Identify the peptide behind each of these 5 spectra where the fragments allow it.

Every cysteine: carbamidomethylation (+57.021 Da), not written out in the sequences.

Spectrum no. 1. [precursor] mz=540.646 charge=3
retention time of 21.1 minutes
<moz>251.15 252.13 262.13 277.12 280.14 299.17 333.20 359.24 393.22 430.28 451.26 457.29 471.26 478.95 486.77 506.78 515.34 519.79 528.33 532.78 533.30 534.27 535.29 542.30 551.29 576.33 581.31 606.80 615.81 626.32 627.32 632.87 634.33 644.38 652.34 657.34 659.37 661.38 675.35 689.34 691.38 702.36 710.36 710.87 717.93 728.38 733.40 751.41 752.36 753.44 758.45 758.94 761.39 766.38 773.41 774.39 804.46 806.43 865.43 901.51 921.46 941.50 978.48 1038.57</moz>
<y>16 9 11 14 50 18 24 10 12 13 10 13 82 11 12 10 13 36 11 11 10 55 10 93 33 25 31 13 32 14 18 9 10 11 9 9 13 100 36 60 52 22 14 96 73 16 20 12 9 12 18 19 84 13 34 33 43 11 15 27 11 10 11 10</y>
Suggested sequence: NALGILHKEEGVALR - confident
Modifications: none
Elemental formula: C71H122N22O21
Calculated monoisotopic mass: 1618.9155 Da
From protein: Alkyl hydroperoxide reductase C (ahpC, Q1DC07)
Species: Myxococcus xanthus
Specificity: one end was not made by the enzyme
Ions assigned:
299.17 → b3+
359.24 → y3+
451.26 → y8++
478.95 → y13+++
519.79 → y9++
576.33 → y10++
644.38 → y6+
661.38 → y12++
717.93 → y13++
753.44 → y14++
901.51 → y8+
1038.57 → y9+

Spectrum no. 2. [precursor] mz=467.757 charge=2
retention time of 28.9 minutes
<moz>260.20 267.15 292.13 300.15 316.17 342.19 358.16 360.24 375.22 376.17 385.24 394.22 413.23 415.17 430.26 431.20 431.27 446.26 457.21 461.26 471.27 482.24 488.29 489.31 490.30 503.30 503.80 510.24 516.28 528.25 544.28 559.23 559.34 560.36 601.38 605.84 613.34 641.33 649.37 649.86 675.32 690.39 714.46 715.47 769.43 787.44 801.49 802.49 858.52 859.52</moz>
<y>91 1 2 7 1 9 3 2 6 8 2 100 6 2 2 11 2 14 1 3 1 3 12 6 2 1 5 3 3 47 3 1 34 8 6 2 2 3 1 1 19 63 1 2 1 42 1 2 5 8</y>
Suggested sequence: FPMLADIK - tentative / FPMLADLK - tentative
Ions assigned, assuming the first:
260.20 → y2+
300.15 → internal-LAD
316.17 → internal-MLA
342.19 → internal-PML
358.16 → b3-H2O+
375.22 → y3+
376.17 → b3+
394.22 → y7++
413.23 → internal-PMLA
431.20 → internal-MLAD
446.26 → y4+
528.25 → internal-PMLAD
559.34 → y5+
641.33 → internal-PMLADI
675.32 → b6+
690.39 → y6+
769.43 → y7-H2O+
787.44 → y7+

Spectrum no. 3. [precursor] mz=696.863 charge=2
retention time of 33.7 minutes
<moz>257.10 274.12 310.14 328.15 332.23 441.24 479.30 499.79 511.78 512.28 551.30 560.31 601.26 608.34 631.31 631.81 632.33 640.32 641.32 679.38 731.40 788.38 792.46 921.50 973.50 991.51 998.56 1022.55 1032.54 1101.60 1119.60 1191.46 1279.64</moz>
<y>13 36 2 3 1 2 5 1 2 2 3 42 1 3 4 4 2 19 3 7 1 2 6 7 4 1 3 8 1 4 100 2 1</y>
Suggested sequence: ICPTEIAEFGKK - confident
Modifications: only the fixed ones
Elemental formula: C62H101N15O19S
Calculated monoisotopic mass: 1391.7119 Da
From protein: Alkyl hydroperoxide reductase C (ahpC, Q1DC07)
Species: Myxococcus xanthus
Specificity: one end was not made by the enzyme
Ions assigned:
274.12 → b2+
310.14 → internal-PTE-H2O
328.15 → internal-PTE
332.23 → y3+
441.24 → internal-PTEI
479.30 → y4+
511.78 → y9++
551.30 → y10-H2O++
560.31 → y10++
601.26 → b5+
608.34 → y5+
631.31 → y11-H2O++
631.81 → y11-NH3++
640.32 → y11++
641.32 → internal-PTEIAE
679.38 → y6+
792.46 → y7+
921.50 → y8+
1022.55 → y9+
1101.60 → y10-H2O+
1119.60 → y10+
1279.64 → y11+

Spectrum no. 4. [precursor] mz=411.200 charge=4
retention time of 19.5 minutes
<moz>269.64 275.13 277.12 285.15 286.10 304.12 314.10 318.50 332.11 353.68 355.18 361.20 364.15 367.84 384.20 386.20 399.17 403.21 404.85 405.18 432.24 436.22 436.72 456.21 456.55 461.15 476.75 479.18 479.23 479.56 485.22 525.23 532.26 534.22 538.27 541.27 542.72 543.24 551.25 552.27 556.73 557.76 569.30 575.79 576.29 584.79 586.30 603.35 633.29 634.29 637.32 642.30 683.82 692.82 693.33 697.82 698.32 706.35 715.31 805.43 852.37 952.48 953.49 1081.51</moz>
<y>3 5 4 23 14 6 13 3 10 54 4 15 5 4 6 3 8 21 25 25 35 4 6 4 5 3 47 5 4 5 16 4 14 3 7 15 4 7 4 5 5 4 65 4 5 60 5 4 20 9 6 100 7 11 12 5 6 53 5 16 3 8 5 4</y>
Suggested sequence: GLSTDSEFVHHAWR - confident
Modifications: none
Elemental formula: C73H104N22O22
Calculated monoisotopic mass: 1640.7696 Da
From protein: Alkyl hydroperoxide reductase C (ahpC, Q1DC07)
Species: Myxococcus xanthus
Specificity: one end was not made by the enzyme
Ions assigned:
275.13 → internal-HH
277.12 → internal-EF
285.15 → y4++
286.10 → internal-STD-H2O
304.12 → internal-STD
314.10 → internal-DSE-H2O
332.11 → internal-DSE
353.68 → y5++
361.20 → y2+
364.15 → internal-SEF
384.20 → internal-FVH
403.21 → y6++
432.24 → y3+
456.21 → b5-H2O+
476.75 → y7++
479.18 → internal-DSEF
532.26 → y8-H2O++
541.27 → y8++
543.24 → b6-H2O+
552.27 → y4-NH3+
569.30 → y4+
575.79 → y9-H2O++
576.29 → y9-H2O++ 13C
584.79 → y9++
633.29 → y10-H2O++
642.30 → y10++
683.82 → y11-H2O++
692.82 → y11++
693.33 → y11++ 13C
706.35 → y5+
805.43 → y6+

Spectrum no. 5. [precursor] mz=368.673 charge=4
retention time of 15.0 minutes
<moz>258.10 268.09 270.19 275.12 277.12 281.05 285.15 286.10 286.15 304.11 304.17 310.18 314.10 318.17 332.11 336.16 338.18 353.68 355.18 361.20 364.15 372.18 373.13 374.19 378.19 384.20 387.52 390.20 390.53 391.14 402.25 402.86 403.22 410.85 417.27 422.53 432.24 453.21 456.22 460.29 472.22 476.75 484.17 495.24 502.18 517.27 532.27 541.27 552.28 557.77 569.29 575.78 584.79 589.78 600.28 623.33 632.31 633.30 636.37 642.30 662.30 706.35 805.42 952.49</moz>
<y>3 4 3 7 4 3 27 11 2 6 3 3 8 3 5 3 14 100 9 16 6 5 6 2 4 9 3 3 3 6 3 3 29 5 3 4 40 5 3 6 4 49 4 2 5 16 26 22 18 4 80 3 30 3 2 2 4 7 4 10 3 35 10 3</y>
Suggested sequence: STDSEFVHHAWR - confident
Modifications: none
Elemental formula: C65H90N20O20
Calculated monoisotopic mass: 1470.6640 Da
From protein: Alkyl hydroperoxide reductase C (ahpC, Q1DC07)
Species: Myxococcus xanthus
Specificity: one end was not made by the enzyme
Ions assigned:
275.12 → internal-HH
277.12 → internal-EF
285.15 → y4++
286.10 → b3-H2O+
304.11 → b3+
314.10 → internal-DSE-H2O
318.17 → y7+++
332.11 → internal-DSE
353.68 → y5++
361.20 → y2+
364.15 → internal-SEF
373.13 → b4-H2O+
374.19 → internal-VHH
384.20 → internal-FVH
390.20 → y9+++
390.53 → y9+++ 13C
391.14 → b4+
403.22 → y6++
432.24 → y3+
476.75 → y7++
502.18 → b5-H2O+
532.27 → y8-H2O++
541.27 → y8++
569.29 → y4+
575.78 → y9-H2O++
584.79 → y9++
633.30 → y10-H2O++
642.30 → y10++
706.35 → y5+
805.42 → y6+
952.49 → y7+

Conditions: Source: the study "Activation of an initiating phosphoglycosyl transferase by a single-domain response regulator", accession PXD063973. Sample from Myxococcus xanthus DK 1622. The proteins were cleaved with trypsin. Spectra were recorded on Orbitrap Exploris 480 using HCD fragmentation.